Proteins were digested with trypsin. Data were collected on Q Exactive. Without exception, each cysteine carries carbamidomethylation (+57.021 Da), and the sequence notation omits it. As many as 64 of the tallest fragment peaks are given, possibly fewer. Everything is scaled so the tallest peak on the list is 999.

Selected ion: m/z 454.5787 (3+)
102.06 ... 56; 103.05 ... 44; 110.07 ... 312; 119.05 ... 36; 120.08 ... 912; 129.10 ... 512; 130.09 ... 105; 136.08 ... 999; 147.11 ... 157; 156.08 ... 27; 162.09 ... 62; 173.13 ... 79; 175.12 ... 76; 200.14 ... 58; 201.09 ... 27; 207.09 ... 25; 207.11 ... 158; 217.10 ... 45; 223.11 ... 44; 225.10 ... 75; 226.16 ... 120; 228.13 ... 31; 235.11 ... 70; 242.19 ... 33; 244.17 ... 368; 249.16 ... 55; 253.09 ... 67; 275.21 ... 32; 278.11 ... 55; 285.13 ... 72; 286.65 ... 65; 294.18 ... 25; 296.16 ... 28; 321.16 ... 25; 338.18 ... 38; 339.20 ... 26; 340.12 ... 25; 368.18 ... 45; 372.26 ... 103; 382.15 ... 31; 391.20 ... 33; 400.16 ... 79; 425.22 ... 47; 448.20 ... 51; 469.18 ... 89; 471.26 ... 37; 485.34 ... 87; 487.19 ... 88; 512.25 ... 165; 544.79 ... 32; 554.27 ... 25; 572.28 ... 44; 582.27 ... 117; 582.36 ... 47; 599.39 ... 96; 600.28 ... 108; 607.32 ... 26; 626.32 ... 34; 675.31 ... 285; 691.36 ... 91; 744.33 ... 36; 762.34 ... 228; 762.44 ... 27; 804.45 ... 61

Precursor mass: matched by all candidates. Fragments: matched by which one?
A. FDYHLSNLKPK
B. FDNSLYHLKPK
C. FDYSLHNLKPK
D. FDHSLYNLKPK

The answer is D, FDHSLYNLKPK. A count of matched b and y ions gives 5 for A, 4 for B, 5 for C and 8 for D.

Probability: 99%
Fragment annotation:
110.07	imm H
120.08	imm F
129.10	y1-H2O
130.09	y1-NH3
136.08	imm Y
147.11	y1
200.14	int NL-CO
207.09	int HS-H2O
225.10	int HS
226.16	y2-H2O
228.13	int NL
235.11	a2
242.19	int LK
244.17	y2
253.09	int DH
278.11	int YN
338.18	int HSL
340.12	int DHS
372.26	y3
382.15	b3-H2O
391.20	int LYN
400.16	b3
469.18	b4-H2O
485.34	y4
487.19	b4
572.28	a5
582.27	b5-H2O
582.36	y5-NH3
599.39	y5
600.28	b5